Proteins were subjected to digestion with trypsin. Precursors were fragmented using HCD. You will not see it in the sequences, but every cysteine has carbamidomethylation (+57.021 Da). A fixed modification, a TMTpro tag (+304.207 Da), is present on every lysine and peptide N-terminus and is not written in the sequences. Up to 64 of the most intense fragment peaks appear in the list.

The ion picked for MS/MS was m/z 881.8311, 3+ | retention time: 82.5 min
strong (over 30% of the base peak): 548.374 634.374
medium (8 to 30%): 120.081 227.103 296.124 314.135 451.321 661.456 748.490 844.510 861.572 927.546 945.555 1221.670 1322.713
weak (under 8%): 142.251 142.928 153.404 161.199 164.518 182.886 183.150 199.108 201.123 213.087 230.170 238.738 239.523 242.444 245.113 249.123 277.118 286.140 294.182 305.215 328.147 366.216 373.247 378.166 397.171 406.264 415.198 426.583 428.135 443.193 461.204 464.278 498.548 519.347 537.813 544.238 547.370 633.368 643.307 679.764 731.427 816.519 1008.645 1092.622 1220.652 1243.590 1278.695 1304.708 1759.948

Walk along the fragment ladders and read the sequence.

The precursor's neutral mass is 2642.471 Da, given m/z 881.8311 and charge 3+.

The y ladder begins at 19.018 (water plus a proton) and is read from the C-terminus:
y1 451.321: +432.303 = K(+304.21)
y2 548.374: +97.053 = P
y3 661.456: +113.082 = L/I
y4 748.490: +87.034 = S
y5 861.572: +113.082 = L/I
y6 1008.645: +147.073 = F
From the final y ion to the full peptide (MH+): 1634.83 = an open gap

b ions: N-terminus first, starting mass one proton (1.007):
b1 406.264: +405.257 = T with the terminal +304.21
b2 519.347: +113.083 = L/I
b3 634.374: +115.027 = D
b4 731.427: +97.053 = P
b5 844.510: +113.083 = L/I
b6 945.555: +101.045 = T
b7 1092.622: +147.067 = F
b8 1221.670: +129.048 = E
b9 1322.713: +101.043 = T

Between the cleavages of b 1322.713 and y 1008.645, by the precursor mass: 313.13 = an open gap

The steps fix TLDPLTFET[gap 313.13]FLSLPK, where a mass stands for residues that they leave open. Mass does not tell L from I, so L stands for either.

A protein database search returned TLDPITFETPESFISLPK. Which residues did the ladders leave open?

PES weighs 313.127, for the gap of 313.13.
Total: 2642.470 Da calculated, 2642.471 Da from the precursor.

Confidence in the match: very strong
Matched peaks: y1 +K (451.321), y2 +P (548.374), y3 +L (661.456), y4 +S (748.490), y5 +I (861.572), y6 +F (1008.645), b1 +T (406.264), b2 +L (519.347), b3 +D (634.374), b4 +P (731.427), b5 +I (844.510), b6 +T (945.555), b7 +F (1092.622), b8 +E (1221.670), b9 +T (1322.713), b6-H2O (927.546), b9-H2O (1304.708), a5 (816.519), internal-TP (199.108), internal-IS (201.123), internal-DP (213.087), internal-PE (227.103), internal-TF (249.123), internal-FE (277.118), internal-PES-H2O (296.124), internal-PES (314.135), internal-TFE (378.166), internal-PESF (461.204), imm(F) (120.081), whole tag (305.215)